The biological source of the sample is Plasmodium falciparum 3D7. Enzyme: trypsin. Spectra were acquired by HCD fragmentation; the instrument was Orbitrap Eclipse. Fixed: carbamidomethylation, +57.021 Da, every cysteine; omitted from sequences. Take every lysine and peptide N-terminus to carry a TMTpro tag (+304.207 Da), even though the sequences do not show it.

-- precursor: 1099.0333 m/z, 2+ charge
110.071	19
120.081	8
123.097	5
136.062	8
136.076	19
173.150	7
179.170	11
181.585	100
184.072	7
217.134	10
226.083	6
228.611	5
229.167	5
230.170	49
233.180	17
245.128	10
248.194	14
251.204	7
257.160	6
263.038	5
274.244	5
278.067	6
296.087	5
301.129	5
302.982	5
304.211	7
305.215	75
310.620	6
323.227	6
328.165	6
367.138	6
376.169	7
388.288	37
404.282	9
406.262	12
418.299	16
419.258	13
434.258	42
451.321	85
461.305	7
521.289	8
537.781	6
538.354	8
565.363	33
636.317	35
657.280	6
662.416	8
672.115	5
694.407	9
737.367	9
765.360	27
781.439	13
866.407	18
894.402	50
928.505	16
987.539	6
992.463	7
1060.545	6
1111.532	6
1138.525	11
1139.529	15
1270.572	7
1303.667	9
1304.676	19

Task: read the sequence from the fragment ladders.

The precursor at m/z 1099.0333, charge 2+, has a neutral mass of 2196.052 Da.

Stepping through the y ions from the C-terminus, beginning from water plus a proton (19.018):
y1 451.321: +432.303 = K(+304.21)
y2 565.363: +114.042 = N
y3 694.407: +129.044 = E
y4 781.439: +87.032 = S
y5 928.505: +147.066 = F
y 1303.667: +375.162 = an unresolved gap
Mass difference, last y ion to MH+: 893.39 = an unresolved gap

Reading from the N-terminal end, the b series starts at a proton (1.007):
b1 434.258: +433.251 = E with the terminal +304.21
b2 521.289: +87.031 = S
b3 636.317: +115.028 = D
b4 765.360: +129.043 = E
b5 894.402: +129.042 = E
b7 1138.525: +244.123 = possibly F + P, or L/I + M

The complement of y 928.505 lies 131.04 from b 1138.525: M

Combined: ESDEE{244.123}MFSENK. These steps give only the mass of each gap.

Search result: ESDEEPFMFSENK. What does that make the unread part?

PF accounts for the 244.123 gap (calc. 244.121).
Calculated mass 2196.054 Da; observed 2196.052 Da.

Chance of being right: 0.99
Matched peaks: 120.081 -> immonium F; 305.215 -> whole tag; 376.169 -> PFM internal; 406.262 -> a1; 434.258 -> b1; 451.321 -> y1; 521.289 -> b2; 565.363 -> y2; 636.317 -> b3; 694.407 -> y3; 737.367 -> a4; 765.360 -> b4; 781.439 -> y4; 866.407 -> a5; 894.402 -> b5; 928.505 -> y5; 1138.525 -> b7; 1139.529 -> b7 M+1; 1303.667 -> y8